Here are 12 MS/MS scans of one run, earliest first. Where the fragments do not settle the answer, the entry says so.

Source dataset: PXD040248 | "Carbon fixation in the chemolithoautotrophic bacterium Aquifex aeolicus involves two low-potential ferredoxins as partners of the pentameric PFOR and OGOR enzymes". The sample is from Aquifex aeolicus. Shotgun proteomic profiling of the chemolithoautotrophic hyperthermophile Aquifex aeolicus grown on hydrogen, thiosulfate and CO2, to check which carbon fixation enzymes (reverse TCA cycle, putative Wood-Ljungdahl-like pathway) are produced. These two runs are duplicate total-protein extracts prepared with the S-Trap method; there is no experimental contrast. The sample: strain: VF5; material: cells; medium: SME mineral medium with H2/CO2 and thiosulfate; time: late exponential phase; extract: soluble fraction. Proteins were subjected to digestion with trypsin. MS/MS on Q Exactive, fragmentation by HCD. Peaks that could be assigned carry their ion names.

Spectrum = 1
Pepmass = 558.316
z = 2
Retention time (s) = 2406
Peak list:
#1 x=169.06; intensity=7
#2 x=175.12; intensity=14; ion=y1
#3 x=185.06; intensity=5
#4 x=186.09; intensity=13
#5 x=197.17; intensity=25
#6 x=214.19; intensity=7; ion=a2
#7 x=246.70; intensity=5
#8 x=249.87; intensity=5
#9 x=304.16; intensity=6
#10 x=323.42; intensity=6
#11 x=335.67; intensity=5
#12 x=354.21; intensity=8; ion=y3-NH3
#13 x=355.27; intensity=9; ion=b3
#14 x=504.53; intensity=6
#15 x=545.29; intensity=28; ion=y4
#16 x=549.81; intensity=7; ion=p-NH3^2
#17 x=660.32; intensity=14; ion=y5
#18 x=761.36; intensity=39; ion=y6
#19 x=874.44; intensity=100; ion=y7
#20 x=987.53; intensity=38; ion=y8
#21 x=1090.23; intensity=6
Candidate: KIITDC[Propionamide]PVR
P(correct): 75%
Other possibilities: none of these (prob. 25%)
Measured neutral mass: 1114.617 Da

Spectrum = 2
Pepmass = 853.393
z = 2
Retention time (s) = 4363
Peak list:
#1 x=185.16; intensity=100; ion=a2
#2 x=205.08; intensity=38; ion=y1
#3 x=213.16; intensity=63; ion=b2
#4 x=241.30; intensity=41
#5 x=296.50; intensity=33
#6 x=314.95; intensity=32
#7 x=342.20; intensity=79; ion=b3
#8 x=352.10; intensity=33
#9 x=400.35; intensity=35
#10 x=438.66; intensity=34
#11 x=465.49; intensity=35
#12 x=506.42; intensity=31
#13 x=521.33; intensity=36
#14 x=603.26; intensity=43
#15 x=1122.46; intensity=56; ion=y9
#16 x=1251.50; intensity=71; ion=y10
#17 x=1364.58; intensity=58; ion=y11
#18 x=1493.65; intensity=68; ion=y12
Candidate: VIELEEEERTSDAE[Carbamidomethyl]
P(correct): 25%
Other possibilities: none of these (prob. 75%)
Measured neutral mass: 1704.771 Da

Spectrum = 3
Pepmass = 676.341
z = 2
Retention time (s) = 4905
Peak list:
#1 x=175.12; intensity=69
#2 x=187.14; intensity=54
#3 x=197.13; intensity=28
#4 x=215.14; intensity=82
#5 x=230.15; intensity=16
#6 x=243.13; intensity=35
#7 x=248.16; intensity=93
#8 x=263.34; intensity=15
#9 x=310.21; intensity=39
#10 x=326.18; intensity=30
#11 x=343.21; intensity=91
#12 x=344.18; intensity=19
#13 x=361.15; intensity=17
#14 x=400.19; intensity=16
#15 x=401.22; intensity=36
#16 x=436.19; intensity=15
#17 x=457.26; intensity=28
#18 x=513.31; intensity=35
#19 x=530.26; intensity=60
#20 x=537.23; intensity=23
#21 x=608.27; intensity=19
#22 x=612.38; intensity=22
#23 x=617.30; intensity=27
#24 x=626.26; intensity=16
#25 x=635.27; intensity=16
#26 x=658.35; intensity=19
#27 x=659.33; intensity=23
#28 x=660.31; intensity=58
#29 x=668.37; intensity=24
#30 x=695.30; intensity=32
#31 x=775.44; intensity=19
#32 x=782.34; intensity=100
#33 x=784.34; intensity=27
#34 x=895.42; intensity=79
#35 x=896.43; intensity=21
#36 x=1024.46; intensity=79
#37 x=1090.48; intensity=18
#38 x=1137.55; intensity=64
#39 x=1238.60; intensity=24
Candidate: no reliable match
Measured neutral mass: 1350.667 Da

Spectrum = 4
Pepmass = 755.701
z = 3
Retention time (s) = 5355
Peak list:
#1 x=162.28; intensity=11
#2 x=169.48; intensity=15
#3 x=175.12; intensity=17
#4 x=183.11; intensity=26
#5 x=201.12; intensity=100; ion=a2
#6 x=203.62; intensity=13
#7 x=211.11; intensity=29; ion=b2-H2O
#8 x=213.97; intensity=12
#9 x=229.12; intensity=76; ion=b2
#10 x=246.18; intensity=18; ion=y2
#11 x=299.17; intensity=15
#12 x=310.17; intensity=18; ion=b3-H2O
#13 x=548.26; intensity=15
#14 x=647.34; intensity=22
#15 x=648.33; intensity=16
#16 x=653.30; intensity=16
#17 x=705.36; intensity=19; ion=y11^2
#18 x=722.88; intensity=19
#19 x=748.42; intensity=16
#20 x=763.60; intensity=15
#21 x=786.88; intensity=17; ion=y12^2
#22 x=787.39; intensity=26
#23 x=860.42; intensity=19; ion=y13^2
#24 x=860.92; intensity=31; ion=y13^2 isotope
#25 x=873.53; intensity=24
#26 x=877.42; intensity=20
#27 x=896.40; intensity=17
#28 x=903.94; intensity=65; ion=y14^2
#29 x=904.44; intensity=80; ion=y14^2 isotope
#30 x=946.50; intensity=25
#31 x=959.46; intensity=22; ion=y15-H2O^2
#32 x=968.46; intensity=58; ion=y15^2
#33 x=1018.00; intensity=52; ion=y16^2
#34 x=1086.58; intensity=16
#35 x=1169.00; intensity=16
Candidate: EVVESFYDRYNQTEEKVK picked at isotope +2
P(correct): 90%
Elemental formula: C100H151N25O35; Measured neutral mass: 2264.081 Da (M+2 peak)

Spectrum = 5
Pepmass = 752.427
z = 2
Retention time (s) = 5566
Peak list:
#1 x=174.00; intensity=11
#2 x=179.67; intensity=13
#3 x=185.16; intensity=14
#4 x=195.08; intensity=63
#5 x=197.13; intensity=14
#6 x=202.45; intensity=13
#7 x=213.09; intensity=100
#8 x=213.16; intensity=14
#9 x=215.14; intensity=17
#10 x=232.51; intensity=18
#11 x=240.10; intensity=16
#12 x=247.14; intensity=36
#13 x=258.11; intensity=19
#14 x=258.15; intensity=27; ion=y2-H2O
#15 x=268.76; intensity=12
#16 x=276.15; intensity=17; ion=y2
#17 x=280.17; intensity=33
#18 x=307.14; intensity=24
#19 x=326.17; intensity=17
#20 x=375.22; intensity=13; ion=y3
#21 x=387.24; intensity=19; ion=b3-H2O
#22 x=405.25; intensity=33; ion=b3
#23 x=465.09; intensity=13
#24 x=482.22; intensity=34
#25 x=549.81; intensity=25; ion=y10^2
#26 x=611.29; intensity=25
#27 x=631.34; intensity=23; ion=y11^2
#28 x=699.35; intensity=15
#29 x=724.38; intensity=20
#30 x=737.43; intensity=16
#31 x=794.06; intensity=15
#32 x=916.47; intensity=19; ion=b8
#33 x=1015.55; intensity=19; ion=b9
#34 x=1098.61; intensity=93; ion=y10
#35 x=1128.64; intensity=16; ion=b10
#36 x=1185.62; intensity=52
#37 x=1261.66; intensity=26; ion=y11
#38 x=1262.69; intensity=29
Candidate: KLYPDAEVVLVEK picked at isotope +1
P(correct): 99%
Elemental formula: C70H115N15O21; Measured neutral mass: 1502.839 Da (M+1 peak)

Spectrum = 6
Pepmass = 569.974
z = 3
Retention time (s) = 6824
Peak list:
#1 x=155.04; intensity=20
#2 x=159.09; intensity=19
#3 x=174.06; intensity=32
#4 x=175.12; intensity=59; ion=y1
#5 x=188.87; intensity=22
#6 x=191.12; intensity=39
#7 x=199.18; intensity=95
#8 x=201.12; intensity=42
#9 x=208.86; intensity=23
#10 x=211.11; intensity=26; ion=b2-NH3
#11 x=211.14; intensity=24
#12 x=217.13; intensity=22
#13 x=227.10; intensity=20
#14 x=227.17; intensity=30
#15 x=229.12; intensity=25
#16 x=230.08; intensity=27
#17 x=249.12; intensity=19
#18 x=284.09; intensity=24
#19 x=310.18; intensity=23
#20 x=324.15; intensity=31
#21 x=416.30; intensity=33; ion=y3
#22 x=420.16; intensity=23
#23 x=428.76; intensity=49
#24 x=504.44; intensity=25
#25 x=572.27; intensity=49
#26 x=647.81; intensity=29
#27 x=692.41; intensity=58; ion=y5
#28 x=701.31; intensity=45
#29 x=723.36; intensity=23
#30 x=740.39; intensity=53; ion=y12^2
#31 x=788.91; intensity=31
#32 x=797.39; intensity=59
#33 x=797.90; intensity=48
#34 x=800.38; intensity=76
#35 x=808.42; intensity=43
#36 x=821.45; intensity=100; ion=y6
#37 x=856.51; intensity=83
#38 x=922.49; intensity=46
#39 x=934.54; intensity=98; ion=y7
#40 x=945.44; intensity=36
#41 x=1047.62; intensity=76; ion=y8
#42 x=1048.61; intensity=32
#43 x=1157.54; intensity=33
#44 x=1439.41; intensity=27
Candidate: INDDTTLIEFELKR picked at isotope +1
P(correct): 95%
Other possibilities: IN[Deamidated]DDTTLIEFELKR (prob. 5%)
Elemental formula: C75H123N19O26; Measured neutral mass: 1706.900 Da (M+1 peak)

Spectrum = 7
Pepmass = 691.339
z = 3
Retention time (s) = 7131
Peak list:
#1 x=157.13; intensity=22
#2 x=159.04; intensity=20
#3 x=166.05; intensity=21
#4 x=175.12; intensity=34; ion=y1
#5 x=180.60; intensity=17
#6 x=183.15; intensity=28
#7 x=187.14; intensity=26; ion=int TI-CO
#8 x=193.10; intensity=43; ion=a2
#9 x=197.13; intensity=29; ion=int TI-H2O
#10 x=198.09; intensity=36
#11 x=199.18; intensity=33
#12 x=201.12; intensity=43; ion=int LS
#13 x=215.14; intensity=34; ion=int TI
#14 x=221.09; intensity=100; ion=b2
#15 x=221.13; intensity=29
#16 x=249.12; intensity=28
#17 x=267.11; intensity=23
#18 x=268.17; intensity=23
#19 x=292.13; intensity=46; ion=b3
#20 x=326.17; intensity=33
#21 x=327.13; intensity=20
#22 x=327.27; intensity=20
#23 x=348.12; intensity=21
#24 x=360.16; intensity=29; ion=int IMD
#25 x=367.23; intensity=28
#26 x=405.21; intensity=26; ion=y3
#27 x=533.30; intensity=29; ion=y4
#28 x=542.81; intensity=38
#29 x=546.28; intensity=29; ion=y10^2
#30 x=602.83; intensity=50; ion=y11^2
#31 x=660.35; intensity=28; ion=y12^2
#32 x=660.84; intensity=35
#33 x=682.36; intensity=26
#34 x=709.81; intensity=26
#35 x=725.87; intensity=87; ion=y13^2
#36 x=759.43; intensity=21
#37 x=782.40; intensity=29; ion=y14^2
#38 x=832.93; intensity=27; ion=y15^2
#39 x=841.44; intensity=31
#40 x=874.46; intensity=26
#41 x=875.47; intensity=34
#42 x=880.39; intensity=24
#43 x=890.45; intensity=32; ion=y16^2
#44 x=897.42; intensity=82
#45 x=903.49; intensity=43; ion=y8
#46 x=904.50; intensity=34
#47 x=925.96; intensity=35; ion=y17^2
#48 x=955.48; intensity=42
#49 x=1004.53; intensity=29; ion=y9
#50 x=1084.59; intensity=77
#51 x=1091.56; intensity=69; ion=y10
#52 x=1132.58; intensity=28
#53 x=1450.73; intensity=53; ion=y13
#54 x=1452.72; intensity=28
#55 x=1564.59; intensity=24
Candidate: YGADTIMDLSTGEAIKETR picked at isotope +1
P(correct): 99%
Elemental formula: C87H143N23O33S; Measured neutral mass: 2070.995 Da (M+1 peak)

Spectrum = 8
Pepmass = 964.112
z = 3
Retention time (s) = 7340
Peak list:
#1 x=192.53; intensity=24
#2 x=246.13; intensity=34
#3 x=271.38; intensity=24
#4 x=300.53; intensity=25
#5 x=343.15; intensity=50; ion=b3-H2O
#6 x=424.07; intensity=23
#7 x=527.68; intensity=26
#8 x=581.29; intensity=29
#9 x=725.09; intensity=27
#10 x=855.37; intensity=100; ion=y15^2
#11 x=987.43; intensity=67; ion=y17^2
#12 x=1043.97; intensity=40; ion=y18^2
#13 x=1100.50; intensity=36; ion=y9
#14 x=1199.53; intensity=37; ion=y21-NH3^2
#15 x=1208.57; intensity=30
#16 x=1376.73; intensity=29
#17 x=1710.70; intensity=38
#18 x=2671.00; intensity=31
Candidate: LSC[Carbamidomethyl]INTLLTYPSGC[Carbamidomethyl]HATC[Carbamidomethyl]AYC[Carbamidomethyl]GLQK picked at isotope +2
P(correct): 55%
Other possibilities: none of these (prob. 45%)
Measured neutral mass: 2889.314 Da (M+2 peak)

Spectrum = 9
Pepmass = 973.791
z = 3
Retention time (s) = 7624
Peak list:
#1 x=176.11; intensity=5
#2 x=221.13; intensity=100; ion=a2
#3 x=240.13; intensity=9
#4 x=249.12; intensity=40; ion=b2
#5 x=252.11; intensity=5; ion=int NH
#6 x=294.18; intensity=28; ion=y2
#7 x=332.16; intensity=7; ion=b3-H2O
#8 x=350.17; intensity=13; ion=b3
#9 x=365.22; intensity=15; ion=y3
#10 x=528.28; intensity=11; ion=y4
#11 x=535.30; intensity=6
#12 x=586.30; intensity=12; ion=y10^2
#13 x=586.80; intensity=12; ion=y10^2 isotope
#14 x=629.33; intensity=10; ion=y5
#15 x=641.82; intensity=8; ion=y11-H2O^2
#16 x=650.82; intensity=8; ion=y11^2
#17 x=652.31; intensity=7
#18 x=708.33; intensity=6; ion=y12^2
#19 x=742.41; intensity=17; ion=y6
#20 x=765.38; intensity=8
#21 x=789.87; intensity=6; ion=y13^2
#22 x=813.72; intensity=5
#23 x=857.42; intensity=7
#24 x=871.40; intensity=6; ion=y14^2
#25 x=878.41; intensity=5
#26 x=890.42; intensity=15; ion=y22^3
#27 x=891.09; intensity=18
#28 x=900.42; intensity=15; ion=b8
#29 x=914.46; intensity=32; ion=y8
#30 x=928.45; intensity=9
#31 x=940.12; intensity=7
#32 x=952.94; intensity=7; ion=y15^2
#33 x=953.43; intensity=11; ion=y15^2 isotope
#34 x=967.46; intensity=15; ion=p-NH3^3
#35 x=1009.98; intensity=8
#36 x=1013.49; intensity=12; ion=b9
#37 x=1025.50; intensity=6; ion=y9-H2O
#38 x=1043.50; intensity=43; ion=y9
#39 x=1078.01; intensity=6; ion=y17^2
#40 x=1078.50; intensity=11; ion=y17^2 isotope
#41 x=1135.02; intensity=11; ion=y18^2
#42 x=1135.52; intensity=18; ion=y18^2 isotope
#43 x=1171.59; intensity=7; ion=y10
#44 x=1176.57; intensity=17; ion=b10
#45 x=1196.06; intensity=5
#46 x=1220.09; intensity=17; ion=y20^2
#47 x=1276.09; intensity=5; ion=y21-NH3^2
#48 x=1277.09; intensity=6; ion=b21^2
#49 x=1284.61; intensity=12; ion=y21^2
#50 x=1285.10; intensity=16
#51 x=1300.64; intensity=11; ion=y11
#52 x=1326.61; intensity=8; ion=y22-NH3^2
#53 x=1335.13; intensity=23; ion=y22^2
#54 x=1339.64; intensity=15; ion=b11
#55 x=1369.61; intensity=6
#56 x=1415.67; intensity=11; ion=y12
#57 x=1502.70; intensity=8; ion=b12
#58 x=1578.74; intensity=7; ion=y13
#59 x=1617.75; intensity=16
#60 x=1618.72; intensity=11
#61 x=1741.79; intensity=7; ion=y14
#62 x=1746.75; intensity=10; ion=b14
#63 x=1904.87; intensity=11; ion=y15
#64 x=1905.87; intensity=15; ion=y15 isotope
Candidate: TFTEGLNHIYYYDEKEGDITYAFK picked at isotope +2
P(correct): 99%
Elemental formula: C136H189N29O43; Measured neutral mass: 2918.351 Da (M+2 peak)

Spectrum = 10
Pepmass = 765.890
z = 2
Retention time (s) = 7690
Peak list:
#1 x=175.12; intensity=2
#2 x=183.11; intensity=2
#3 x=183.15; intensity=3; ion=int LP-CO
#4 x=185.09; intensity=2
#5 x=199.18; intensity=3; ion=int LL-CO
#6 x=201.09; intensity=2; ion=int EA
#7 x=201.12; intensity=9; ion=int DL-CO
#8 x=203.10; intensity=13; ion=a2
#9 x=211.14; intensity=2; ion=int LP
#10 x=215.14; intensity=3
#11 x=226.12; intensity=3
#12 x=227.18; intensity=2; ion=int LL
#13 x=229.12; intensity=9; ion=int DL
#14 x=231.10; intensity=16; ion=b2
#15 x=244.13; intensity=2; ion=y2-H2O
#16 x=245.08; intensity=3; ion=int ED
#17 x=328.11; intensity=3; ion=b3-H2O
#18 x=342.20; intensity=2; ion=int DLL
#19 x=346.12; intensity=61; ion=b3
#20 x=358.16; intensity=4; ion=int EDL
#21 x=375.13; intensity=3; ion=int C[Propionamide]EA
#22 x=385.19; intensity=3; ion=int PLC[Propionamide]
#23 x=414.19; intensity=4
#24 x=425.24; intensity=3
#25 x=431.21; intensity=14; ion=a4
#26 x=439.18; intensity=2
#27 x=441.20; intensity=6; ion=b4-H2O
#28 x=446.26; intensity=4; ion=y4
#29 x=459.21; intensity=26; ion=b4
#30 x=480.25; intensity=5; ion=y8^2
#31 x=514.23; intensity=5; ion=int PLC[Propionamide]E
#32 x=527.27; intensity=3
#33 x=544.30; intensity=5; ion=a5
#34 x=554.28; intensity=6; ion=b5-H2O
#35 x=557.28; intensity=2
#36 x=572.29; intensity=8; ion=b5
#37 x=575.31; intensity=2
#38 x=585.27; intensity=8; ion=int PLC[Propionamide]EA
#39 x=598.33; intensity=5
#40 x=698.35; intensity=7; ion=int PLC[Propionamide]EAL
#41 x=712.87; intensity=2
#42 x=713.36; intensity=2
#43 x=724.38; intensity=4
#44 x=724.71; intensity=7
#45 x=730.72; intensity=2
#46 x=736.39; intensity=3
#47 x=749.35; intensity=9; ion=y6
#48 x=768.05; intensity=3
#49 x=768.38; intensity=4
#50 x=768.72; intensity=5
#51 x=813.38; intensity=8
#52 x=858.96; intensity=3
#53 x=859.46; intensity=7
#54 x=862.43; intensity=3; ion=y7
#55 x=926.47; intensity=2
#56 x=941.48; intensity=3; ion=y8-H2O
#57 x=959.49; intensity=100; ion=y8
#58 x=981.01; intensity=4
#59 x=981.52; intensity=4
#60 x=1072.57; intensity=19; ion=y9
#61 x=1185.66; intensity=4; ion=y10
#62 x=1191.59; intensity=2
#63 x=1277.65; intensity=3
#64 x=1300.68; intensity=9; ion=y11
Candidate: TEDLLPLC[Propionamide]EALDK
P(correct): 75%
Other possibilities: none of these (prob. 25%)
Measured neutral mass: 1529.765 Da

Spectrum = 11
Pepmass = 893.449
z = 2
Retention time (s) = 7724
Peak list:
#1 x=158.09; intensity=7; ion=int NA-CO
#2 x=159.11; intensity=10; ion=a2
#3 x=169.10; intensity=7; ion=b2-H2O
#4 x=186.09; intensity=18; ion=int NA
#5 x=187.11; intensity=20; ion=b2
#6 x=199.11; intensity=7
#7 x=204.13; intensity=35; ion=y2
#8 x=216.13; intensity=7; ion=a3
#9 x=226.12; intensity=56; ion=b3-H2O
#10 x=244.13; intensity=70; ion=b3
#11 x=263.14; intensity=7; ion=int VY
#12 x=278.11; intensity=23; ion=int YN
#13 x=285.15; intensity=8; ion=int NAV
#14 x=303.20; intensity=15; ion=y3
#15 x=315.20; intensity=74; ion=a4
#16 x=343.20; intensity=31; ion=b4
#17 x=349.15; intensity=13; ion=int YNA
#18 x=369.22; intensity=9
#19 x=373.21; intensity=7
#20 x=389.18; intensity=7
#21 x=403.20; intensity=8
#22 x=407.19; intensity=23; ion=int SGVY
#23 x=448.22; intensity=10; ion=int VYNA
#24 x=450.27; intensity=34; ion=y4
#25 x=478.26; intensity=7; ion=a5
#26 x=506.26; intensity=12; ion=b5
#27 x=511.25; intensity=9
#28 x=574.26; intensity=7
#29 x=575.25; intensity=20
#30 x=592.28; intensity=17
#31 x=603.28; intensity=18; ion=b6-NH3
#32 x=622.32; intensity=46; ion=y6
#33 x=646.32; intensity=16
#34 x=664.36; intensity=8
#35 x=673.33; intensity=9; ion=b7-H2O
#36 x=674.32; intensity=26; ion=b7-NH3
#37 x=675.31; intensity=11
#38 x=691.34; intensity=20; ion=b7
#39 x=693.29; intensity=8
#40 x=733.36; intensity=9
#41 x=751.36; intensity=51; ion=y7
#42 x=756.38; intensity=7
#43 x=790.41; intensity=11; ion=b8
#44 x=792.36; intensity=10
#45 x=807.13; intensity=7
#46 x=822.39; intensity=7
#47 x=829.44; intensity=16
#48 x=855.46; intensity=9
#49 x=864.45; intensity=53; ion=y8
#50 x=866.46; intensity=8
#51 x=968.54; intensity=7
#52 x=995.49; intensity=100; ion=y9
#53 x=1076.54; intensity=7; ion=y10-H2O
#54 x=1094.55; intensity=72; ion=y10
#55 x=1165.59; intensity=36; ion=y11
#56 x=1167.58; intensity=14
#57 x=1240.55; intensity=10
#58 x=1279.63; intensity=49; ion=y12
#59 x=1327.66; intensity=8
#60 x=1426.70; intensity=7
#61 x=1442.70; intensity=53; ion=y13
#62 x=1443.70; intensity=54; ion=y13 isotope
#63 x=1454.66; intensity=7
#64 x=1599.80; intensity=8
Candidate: VSGVYNAVMIEGDFVGK picked at isotope +1
P(correct): 99%
Elemental formula: C80H125N19O25S; Measured neutral mass: 1784.883 Da (M+1 peak)

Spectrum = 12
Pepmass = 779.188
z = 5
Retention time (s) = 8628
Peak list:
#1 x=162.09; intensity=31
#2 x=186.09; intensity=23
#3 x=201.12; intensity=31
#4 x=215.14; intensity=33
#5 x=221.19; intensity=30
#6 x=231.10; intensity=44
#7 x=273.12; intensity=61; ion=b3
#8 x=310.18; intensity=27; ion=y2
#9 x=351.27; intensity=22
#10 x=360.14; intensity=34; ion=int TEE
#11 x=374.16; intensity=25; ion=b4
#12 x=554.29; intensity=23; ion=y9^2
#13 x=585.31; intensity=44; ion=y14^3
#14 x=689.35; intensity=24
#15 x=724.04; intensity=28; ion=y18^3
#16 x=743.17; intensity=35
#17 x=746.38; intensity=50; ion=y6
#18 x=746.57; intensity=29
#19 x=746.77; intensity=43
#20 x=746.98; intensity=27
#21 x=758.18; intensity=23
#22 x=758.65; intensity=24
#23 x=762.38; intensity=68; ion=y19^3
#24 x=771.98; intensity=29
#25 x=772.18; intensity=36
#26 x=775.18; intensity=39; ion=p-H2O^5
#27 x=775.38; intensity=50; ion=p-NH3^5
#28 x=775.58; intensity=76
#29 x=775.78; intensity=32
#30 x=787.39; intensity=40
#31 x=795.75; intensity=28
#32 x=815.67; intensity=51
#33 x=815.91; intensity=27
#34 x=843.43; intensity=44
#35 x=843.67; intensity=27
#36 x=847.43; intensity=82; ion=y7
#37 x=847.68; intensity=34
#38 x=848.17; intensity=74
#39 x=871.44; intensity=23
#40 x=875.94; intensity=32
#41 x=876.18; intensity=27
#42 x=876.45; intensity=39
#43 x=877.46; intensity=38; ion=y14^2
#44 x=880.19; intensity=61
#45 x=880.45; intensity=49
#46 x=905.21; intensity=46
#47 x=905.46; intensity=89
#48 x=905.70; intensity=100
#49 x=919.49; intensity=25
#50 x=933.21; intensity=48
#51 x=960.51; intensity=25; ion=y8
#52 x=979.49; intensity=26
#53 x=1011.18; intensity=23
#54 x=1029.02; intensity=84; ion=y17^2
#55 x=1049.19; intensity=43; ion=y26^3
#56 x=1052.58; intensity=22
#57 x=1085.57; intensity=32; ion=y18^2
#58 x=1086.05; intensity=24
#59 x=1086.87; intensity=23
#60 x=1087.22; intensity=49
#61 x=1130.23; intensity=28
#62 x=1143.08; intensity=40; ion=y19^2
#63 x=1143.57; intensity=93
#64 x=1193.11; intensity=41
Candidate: SGQTEEIDFEKEIVDITSDLRDVYFITHEGIYK picked at isotope +2
P(correct): 90%
Elemental formula: C174H265N41O60; Measured neutral mass: 3890.904 Da (M+2 peak)